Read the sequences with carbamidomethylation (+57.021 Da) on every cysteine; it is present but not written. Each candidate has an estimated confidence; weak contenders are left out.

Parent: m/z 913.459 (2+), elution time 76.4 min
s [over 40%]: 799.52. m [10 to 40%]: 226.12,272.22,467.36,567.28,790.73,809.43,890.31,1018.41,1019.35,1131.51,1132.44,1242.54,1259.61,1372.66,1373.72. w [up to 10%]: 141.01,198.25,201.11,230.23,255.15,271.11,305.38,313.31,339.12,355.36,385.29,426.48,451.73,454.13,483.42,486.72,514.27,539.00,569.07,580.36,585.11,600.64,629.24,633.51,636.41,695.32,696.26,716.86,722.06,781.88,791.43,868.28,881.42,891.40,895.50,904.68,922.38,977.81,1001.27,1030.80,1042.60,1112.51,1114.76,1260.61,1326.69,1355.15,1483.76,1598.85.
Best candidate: LDPQLQLQCSEEIPR (99%)
Modifications: only the fixed ones
Molecular formula: C77H128N22O27S
Calculated mass: 1824.9040 Da
Intensity explained: 62%
From protein: Golgi apparatus protein 1 (glg1a, A0A8M1PU45)
Position in protein: 971-985
Residues the ladder does not order: L1-D2, P3-Q4, C9-E11, P14-R15
Assignments: 272.22 [y2]; 385.29 [y3]; 514.27 [y4]; 890.31 [y7]; 1018.41 [y8]; 1131.51 [y9]; 1259.61 [y10]; 1372.66 [y11]; 799.52 [y13 2+]; 454.13 [b4]; 567.28 [b5]; 695.32 [b6]; 255.15 [y2-NH3]; 1242.54 [y10-NH3]; 1483.76 [y12-NH3]; 791.43 [b7-NH3]; 201.11 [a2]; 891.40 [y7 iso1]; 1019.35 [y8 iso1]; 1132.44 [y9 iso1]; 1260.61 [y10 iso1]; 1373.72 [y11 iso1]

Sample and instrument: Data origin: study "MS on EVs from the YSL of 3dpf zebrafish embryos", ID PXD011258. Derived from Danio rerio. Conditions of this sample: material: extracellular vesicles. Protease for the digest: trypsin. MS2 spectra: HCD, acquired on LTQ Orbitrap. Expect fragment mass errors of up to 0.5 m/z.